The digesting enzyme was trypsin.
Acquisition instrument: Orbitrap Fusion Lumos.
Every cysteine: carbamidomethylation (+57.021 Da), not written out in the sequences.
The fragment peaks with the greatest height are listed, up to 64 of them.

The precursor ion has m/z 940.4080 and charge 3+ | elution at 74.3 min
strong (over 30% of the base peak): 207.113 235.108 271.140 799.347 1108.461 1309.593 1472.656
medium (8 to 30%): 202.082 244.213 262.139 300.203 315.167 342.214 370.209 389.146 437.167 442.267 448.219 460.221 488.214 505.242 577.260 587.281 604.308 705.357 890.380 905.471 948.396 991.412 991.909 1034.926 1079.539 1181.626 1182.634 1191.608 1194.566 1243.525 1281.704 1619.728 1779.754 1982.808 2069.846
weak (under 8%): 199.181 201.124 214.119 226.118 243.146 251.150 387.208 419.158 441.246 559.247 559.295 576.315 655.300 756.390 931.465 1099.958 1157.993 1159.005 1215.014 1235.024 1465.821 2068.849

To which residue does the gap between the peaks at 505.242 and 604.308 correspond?
Observed 99.066, residue mass 99.068, matched to valine (V).

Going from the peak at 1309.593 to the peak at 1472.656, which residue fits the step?
The distance between the peaks is 163.063, which fits the residue mass of tyrosine (Y), 163.063.

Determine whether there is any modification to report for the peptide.
Negative.

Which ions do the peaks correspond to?
int SL at 201.124, a2 at 207.113, int NV at 214.119, b2 at 235.108, y2 at 262.139, int VGN at 271.140, int VGNV at 370.209, int FSSD at 437.167, y3 at 448.219, b5-NH3 at 488.214, b5 at 505.242, y4-H2O at 559.247, a6 at 576.315, y4 at 577.260, b6-NH3 at 587.281, b6 at 604.308, y11²⁺ at 655.300, y5 at 705.357, y14²⁺ at 890.380, y7 at 905.471, y16²⁺ at 991.412, y16²⁺ iso1 at 991.909, y17²⁺ at 1034.926, y9 at 1079.539, y18²⁺ at 1108.461, y19²⁺ at 1157.993, y10 at 1194.566, y20²⁺ at 1215.014, y21-NH3²⁺ at 1235.024, y21²⁺ at 1243.525, y11 at 1309.593, y12 at 1472.656, y13 at 1619.728, y14 at 1779.754, y17 at 2068.849, y17 iso1 at 2069.846

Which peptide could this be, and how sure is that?
YAVGNVFSSDCFYDDSSSLKEWDK
Est. probability: 99%

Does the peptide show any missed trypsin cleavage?
1 altogether: after K20.

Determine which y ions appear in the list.
y2, y3, y4, y5, y7, y9, y10, y11, y12, y13, y14, y16, y17, y18, y19, y20 and y21.